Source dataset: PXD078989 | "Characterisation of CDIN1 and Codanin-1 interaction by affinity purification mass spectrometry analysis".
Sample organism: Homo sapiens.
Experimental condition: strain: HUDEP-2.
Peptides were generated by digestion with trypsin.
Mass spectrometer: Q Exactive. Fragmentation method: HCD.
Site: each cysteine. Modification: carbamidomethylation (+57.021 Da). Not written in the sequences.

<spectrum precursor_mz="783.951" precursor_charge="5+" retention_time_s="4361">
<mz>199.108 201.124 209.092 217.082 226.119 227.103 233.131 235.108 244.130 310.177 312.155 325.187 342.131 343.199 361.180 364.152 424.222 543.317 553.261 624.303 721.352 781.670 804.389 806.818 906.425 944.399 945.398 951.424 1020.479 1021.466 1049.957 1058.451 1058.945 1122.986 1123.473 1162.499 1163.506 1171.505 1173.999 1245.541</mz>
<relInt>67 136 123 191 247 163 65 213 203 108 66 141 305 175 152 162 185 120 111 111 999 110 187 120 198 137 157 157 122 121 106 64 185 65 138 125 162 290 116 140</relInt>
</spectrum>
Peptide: DKVSLTCM(ox)ITDFFPEDITVEWQWNGQPAENYK and a calcium ion in place of two protons (+37.947 Da), position not fixed by the fragments, probability 90%
Matched peaks:
m/z 201.124: SL internal
m/z 217.082: TD internal
m/z 226.119: b2-H2O
m/z 227.103: b2-NH3
m/z 244.130: b2
m/z 310.177: y2
m/z 325.187: b3-H2O
m/z 342.131: PED internal
m/z 343.199: b3
m/z 361.180: y6++
m/z 364.152: TDF internal
m/z 424.222: y3
m/z 543.317: b5
m/z 553.261: y4
m/z 624.303: y5
m/z 721.352: y6
m/z 804.389: b7
m/z 906.425: y8
m/z 944.399: y15++
m/z 951.424: b8
m/z 1020.479: y9
m/z 1049.957: y17-NH3++
m/z 1058.451: y17++
m/z 1122.986: y18++
m/z 1162.499: y19-H2O++
m/z 1171.505: y19++